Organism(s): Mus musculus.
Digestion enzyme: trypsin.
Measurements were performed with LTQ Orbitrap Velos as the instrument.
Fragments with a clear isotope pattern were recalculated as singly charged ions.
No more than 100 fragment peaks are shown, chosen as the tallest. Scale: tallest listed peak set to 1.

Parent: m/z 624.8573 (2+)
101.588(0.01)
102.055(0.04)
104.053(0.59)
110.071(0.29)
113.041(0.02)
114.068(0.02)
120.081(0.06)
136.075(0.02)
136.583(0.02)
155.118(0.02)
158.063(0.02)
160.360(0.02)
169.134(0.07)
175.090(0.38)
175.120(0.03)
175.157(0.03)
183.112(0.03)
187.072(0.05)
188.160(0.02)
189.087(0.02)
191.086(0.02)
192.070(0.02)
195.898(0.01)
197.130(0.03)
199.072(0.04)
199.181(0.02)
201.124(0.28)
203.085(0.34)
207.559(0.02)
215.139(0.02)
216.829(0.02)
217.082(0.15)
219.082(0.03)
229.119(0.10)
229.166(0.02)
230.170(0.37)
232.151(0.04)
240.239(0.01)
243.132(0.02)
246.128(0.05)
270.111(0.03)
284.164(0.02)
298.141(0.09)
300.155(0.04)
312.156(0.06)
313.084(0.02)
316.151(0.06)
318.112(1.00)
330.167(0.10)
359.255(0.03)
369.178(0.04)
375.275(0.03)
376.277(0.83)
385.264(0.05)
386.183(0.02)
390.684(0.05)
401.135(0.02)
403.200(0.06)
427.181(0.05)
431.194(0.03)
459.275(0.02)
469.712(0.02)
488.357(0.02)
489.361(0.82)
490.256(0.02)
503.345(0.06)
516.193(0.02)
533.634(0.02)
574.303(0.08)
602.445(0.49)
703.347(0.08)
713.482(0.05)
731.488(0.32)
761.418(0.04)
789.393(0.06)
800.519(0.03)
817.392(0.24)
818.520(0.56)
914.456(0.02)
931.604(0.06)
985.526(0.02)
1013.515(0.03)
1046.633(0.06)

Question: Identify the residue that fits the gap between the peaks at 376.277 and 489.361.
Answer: The residue matching the gap of 113.084 is leucine or isoleucine (L/I), residue mass 113.084.

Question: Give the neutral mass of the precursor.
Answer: Multiplying (m/z − 1.00728) by 2 gives a neutral mass of 1247.700 Da.

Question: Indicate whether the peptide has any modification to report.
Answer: Reportable modification: yes; a TMT 6/10/11-plex tag on K9.

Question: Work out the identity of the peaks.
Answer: 376.277 y1, 489.361 y2, 602.445 y3, 731.488 y4, 818.520 y5, 931.604 y6, 1046.633 y7, 203.085 b2, 318.112 b3, 431.194 b4, 713.482 y4-H2O, 175.090 a2, 403.200 a4, 183.112 int LS-H2O, 187.072 int AD, 189.087 int SE-CO, 199.072 int SE-H2O, 201.124 int LS, 217.082 int SE, 229.119 int DL, 298.141 int DLS-H2O, 300.155 int ADL, 312.156 int LSE-H2O, 316.151 int DLS, 330.167 int LSE, 102.055 immonium E, 104.053 immonium M, 230.170 whole tag

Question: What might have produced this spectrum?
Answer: {"MADLSELLK[+229.1629]": "99%"}

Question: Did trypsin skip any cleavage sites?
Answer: No missed sites.

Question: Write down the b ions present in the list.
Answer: b2, b3 and b4.

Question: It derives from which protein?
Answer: Heme oxygenase 2 (Hmox2, O70252), residues 29 to 37.

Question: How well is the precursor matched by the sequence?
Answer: Referenced to the computed m/z of 624.8572, the error is +0.2 ppm.